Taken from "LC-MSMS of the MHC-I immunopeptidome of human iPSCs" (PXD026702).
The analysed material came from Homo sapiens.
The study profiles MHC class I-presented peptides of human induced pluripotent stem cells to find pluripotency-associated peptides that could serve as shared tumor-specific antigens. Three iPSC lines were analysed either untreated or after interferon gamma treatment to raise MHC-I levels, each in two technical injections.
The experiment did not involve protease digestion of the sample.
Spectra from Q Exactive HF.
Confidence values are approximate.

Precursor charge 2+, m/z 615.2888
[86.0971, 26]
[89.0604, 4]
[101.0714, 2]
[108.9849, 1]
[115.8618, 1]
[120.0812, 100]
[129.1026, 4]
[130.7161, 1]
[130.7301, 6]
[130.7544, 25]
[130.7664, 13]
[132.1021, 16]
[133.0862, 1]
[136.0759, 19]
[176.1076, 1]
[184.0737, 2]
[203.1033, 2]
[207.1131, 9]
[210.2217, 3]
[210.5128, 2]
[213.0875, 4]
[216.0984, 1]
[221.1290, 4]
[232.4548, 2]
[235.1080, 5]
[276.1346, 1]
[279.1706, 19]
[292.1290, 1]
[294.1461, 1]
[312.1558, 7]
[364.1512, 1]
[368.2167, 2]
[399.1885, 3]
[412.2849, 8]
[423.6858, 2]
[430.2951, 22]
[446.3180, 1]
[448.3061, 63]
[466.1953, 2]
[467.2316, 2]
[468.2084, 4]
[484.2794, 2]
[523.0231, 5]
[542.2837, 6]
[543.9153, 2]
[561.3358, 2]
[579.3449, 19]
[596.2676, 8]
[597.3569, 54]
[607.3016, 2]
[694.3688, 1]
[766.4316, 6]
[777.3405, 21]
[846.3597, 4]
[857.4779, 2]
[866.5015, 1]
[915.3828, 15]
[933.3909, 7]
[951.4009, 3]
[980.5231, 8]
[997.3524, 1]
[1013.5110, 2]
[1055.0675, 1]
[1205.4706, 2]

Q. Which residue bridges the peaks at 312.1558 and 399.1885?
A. For a gap of 87.0327, the match is serine (S), with residue mass 87.0320.

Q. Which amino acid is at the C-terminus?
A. Leucine or isoleucine [L/I].

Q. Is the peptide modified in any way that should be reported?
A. Nope.

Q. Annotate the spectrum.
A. y1 +L 132.1021, y2 +F 279.1706, b2 +DP 213.0875, b3 +V 312.1558, b4 +S 399.1885, b7 +SQY 777.3405, b9 +SS 951.4009, b3-H2O 294.1461, b5-H2O 468.2084, b6-H2O 596.2676, b8-H2O 846.3597, b9-H2O 933.3909, internal-SF-CO 207.1131, internal-SQ 216.0984, internal-SF 235.1080, internal-QY 292.1290, internal-SSQY 466.1953, imm. L/I 86.0971, imm. Q 101.0714, imm. F 120.0812, imm. Y 136.0759

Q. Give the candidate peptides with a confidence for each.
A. DPVSSQYSSFL - 99%